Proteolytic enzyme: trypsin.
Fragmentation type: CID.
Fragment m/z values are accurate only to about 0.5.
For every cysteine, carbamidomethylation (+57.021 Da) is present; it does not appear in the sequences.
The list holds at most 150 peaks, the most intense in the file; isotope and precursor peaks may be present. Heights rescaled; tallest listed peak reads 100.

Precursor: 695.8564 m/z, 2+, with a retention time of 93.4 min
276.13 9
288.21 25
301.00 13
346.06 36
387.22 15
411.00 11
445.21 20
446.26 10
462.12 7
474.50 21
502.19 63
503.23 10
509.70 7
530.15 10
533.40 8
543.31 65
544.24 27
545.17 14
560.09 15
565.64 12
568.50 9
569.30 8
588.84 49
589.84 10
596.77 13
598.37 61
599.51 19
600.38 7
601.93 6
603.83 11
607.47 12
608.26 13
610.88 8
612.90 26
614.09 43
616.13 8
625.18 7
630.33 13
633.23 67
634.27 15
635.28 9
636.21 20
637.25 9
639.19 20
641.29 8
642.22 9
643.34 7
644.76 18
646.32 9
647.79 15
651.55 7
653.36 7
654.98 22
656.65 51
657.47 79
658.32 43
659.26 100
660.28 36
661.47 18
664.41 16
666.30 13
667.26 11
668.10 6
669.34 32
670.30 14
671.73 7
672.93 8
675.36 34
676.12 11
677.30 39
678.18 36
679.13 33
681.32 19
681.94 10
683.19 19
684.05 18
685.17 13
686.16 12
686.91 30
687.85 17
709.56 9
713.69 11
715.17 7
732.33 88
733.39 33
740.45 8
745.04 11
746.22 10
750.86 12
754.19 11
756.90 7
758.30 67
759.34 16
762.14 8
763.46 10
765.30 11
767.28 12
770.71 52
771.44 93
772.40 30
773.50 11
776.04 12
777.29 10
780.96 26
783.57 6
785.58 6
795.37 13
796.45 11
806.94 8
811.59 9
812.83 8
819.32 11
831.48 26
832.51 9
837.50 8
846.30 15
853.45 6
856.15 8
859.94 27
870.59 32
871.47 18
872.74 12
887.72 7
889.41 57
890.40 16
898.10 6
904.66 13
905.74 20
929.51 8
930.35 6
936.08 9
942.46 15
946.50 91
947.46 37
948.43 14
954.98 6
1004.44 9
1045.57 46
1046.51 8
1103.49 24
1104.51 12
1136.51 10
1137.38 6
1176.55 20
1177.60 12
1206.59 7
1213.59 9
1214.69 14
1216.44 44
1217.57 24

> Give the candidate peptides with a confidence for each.
1. DVMVDVVMDVLR, probability 99%

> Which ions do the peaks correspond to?
288.21 = y2 +LR; 387.22 = y3 +V; 502.19 = y4 +D; 633.23 = y5 +M; 732.33 = y6 +V; 831.48 = y7 +V; 946.50 = y8 +D; 1045.57 = y9 +V; 1176.55 = y10 +M; 588.84 = y10²⁺; 346.06 = b3 +DVM; 445.21 = b4 +V; 560.09 = b5 +D; 659.26 = b6 +V; 758.30 = b7 +V; 889.41 = b8 +M; 1004.44 = b9 +D; 1103.49 = b10 +V; 1216.44 = b11 +L; 929.51 = y8-NH3; 686.91 = parent-H2O²⁺; 503.23 = y4 M+1; 634.27 = y5 M+1; 660.28 = b6 M+1; 733.39 = y6 M+1; 759.34 = b7 M+1; 832.51 = y7 M+1; 890.40 = b8 M+1; 947.46 = y8 M+1; 1046.51 = y9 M+1; 1104.51 = b10 M+1; 1177.60 = y10 M+1; 1217.57 = b11 M+1